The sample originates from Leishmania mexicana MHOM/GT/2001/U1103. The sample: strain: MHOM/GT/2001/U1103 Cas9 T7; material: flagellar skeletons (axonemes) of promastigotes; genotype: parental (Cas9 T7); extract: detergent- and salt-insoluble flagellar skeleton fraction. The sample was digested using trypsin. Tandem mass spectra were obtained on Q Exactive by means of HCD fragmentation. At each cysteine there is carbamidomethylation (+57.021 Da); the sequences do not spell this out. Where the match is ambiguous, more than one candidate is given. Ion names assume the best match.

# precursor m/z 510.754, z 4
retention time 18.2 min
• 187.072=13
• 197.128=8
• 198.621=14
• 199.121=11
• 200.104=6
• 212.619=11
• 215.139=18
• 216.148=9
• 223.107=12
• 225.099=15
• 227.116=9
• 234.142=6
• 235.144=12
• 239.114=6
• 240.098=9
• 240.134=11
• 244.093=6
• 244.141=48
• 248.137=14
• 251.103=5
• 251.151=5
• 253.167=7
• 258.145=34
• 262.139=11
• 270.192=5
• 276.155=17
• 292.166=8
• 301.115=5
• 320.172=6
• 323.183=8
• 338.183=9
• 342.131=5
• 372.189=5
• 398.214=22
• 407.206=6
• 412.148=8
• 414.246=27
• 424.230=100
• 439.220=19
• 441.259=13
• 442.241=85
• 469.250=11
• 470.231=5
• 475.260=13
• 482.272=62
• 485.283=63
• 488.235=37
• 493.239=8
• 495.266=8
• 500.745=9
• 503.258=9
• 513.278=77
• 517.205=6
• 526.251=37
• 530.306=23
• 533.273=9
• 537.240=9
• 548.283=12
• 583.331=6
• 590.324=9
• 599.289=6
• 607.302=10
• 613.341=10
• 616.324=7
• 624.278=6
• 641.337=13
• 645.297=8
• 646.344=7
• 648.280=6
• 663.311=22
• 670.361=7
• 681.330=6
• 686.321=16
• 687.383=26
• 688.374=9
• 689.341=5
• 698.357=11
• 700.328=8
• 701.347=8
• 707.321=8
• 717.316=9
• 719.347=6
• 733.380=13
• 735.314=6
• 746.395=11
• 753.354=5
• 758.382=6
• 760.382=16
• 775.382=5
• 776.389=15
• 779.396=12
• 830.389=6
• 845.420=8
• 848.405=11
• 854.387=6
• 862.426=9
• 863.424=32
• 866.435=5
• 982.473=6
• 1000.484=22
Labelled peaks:
m/z 276.155: y2+ +EK
m/z 439.220: y3+ +Y
m/z 526.251: y4+ +S
m/z 663.311: y5+ +H
m/z 776.389: y6+ +L
m/z 863.424: y7+ +S
m/z 1000.484: y8+ +H
m/z 500.745: y8++
m/z 607.302: y11++ +GGV
m/z 700.328: y13++ +GE
m/z 244.141: b2+ +RS
m/z 442.241: b4+ +PT
m/z 513.278: b5+ +A
m/z 641.337: b6+ +Q
m/z 698.357: b7+ +G
m/z 689.341: b14++
m/z 258.145: y2-H2O+
m/z 645.297: y5-H2O+
m/z 758.382: y6-H2O+
m/z 845.420: y7-H2O+
m/z 982.473: y8-H2O+
m/z 227.116: b2-NH3+
m/z 323.183: b3-H2O+
m/z 424.230: b4-H2O+
m/z 212.619: b4-H2O++
m/z 495.266: b5-H2O+
m/z 248.137: b5-H2O++
m/z 681.330: b7-NH3+
m/z 216.148: a2+
m/z 414.246: a4+
m/z 485.283: a5+
m/z 613.341: a6+
m/z 670.361: a7+
m/z 187.072: internal GE
m/z 200.104: internal AQ
m/z 223.107: internal SY-CO
m/z 225.099: internal HS
m/z 244.093: internal GEG
m/z 251.103: internal SY
m/z 251.151: internal LH
m/z 301.115: internal GEGG
m/z 320.172: internal HSL-H2O
m/z 338.183: internal HSL
m/z 517.205: internal HSYE
Possible peptides:
1) RSPTAQGEGGVHSLHSYEK | secure, 99%
Molecular formula: C86H134N28O30
Calculated mass: 2038.9821 Da
Intensity explained: 58%
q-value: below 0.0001
Observed mass: 2038.987 Da
Stretches of unproven order: R1-S2, P3-T4, G9-V11, E18-K19